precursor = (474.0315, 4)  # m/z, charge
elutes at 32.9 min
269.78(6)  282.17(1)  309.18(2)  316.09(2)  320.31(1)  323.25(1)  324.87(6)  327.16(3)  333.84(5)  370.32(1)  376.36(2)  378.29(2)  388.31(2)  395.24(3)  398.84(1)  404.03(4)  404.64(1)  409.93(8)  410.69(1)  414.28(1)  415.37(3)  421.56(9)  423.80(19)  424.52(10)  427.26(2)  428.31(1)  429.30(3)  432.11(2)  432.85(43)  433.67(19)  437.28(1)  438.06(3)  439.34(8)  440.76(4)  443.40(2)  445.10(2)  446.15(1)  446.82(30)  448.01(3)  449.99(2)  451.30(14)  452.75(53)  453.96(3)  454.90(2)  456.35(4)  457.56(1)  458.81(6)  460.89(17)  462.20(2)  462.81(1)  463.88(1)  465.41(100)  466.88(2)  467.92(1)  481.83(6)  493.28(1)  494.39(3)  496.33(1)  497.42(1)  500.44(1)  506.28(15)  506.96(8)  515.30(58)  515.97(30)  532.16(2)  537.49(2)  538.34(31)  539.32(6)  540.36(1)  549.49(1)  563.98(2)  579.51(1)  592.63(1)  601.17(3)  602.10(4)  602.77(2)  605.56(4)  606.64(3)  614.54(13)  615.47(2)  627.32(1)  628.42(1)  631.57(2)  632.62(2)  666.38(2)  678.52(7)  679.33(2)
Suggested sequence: SGHLTTK[+304.2071]PTQSK[+304.2071]
Probability: 0.99
Next best: nothing close
Mods: a TMTpro tag on K7 and a TMTpro tag on K12
Formula: C70[13C]14H143N19[15N]4O25
Precursor error: -0.4 ppm
Explained intensity: 37%
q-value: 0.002
Precursor neutral mass: 1892.097 Da
Stretches of unproven order: S1-L4, T5-K7, P8-T9
Peak labels: {"b4": 395.24, "y5++ or y6+++": 432.85, "y1": 451.30, "b10+++": 452.75, "b7-H2O++": 506.28, "b7++": 515.30, "y2": 538.34, "y2 iso1": 539.32, "b9++": 614.54, "y3": 666.38}

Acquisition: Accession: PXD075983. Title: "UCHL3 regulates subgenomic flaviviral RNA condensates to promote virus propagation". The sample was prepared from Homo sapiens. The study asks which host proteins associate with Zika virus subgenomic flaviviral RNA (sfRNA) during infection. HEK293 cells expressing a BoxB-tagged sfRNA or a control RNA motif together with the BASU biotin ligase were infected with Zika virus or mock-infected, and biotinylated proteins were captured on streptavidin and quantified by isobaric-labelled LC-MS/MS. Experimental condition: strain: HEK293; material: streptavidin pulldown of cell lysate; extract: biotinylated proteins (BASU proximity labelling, streptavidin enrichment); mixed conditions: ZIKV sfRNA-BoxB or control RNA motif, Zika virus or mock infection. The proteins were cleaved with trypsin. Instrument: Q Exactive HF; fragmentation: CID. Expect fragment mass errors of up to 0.5 m/z.